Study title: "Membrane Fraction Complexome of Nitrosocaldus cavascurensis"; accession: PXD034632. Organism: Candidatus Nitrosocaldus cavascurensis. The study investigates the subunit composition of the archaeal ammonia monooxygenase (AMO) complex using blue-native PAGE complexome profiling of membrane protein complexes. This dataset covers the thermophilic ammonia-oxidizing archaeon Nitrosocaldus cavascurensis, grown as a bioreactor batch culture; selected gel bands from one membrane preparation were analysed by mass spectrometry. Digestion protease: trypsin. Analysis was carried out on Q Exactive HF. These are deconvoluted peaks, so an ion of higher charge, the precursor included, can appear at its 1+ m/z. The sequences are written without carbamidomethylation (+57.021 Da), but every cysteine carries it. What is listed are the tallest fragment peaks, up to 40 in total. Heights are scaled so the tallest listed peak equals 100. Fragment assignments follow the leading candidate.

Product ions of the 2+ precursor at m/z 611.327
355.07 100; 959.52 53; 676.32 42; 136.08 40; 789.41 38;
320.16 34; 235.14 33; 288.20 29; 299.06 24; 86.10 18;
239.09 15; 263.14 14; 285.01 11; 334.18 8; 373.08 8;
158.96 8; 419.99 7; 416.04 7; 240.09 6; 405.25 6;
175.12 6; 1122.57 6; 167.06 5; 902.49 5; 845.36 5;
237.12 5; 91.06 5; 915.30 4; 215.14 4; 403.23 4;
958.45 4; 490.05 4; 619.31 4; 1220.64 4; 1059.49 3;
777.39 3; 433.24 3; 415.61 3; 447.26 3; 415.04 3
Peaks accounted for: [(959.52, "y9"), (676.32, "y6"), (136.08, "Imm-Y"), (789.41, "y7"), (320.16, "b3"), (235.14, "a2"), (288.20, "y2"), (86.10, "Imm-L/I"), (263.14, "b2"), (334.18, "YGL internal"), (405.25, "a4"), (175.12, "y1"), (1122.57, "y10"), (902.49, "y8"), (403.23, "y3"), (619.31, "y5"), (433.24, "b4"), (447.26, "YGLL internal")]
Rank 1: VYGLLGTDDLR
Assignment confidence: 0.99
Other contenders: -
Calculated mass: 1220.6401 Da; Organism: Candidatus Nitrosocaldus; Precursor neutral mass: 1220.639 Da; Order not shown by the fragments: T7-D8